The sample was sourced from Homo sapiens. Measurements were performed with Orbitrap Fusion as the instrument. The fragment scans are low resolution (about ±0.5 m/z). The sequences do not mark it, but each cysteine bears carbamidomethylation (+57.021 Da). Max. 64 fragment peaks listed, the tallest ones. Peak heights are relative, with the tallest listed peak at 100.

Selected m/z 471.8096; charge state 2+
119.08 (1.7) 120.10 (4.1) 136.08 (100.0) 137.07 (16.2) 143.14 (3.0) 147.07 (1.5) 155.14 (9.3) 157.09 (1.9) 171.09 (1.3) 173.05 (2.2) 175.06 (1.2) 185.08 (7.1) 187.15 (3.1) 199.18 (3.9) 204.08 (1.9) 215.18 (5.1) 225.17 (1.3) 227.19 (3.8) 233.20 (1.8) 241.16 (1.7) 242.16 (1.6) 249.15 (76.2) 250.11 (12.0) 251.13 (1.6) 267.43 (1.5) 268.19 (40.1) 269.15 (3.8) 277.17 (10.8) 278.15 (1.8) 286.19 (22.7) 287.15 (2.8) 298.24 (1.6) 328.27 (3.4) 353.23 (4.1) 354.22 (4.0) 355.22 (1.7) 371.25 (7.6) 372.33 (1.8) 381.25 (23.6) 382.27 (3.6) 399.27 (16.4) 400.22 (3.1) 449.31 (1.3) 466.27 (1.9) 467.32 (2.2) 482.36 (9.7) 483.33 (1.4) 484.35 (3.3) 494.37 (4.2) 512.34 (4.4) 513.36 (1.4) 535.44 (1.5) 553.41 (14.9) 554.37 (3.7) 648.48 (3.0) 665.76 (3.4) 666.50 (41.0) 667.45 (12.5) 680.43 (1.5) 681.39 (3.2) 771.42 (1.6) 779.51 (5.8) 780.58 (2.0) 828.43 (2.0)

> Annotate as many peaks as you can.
{"a2": 249.15, "y6": 666.50, "y2": 268.19, "y3": 381.25, "y5": 553.41, "y6 M+1": 667.45, "b2": 277.17, "y4": 482.36, "y1": 155.14, "y7": 779.51, "y5 M+1": 554.37, "y3 M+1": 382.27, "y6-H2O": 648.48, "y7 M+1": 780.58, "y4 M+1": 483.33}

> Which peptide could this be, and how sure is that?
{"YILATLLK(+8.01)": "firm"}

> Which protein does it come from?
Aspartate--tRNA ligase, mitochondrial (DARS2, Q6PI48), residues 551 to 558.

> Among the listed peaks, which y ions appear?
y1, y2, y3, y4, y5, y6 and y7.

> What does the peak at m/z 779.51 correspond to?
Peak at m/z 779.51, assigned y7: the last 7 residues (ILATLLK), charge 1+.

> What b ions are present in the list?
b2.